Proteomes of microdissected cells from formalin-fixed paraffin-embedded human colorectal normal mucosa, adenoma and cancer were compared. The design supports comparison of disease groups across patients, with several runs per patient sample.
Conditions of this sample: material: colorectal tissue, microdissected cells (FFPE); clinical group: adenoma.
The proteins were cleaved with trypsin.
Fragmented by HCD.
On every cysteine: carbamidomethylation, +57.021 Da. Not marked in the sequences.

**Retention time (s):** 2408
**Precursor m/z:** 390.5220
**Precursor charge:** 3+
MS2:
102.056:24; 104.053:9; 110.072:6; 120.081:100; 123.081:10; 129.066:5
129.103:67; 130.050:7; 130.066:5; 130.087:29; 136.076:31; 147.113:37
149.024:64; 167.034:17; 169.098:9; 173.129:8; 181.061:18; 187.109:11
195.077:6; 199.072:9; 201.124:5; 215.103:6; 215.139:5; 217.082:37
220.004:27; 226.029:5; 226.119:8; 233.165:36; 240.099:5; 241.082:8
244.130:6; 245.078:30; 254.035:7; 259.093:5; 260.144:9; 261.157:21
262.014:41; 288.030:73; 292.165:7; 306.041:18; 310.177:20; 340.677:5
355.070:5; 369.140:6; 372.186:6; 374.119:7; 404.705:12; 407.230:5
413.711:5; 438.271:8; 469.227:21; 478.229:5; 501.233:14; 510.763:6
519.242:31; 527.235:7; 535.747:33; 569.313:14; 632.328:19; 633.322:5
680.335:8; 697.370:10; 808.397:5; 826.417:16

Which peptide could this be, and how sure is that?
VDEEQMKYK
Chance of being right: 99%

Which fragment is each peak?
y1-H2O+ = 129.103; y1+ = 147.113; y8++ = 535.747; imm(Y) = 136.076; y1-NH3+ = 130.087; imm(E) = 102.056; y7-H2O++ = 469.227; y2+ = 310.177; y6+ = 826.417; y4+ = 569.313; y6-H2O++ = 404.705; a2+ = 187.109; y5+ = 697.370; imm(M) = 104.053; y3+ = 438.271; y2-H2O+ = 292.165; y8-NH3++ = 527.235; int. DEE = 374.119; b2+ = 215.103; y5-NH3++ = 340.677; y6++ = 413.711; y6-H2O+ = 808.397; y7++ = 478.229

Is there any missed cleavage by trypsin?
1 found, after K7.

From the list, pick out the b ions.
b2.

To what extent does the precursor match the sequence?
From the calculated m/z, 390.5218, an error of +0.6 ppm follows.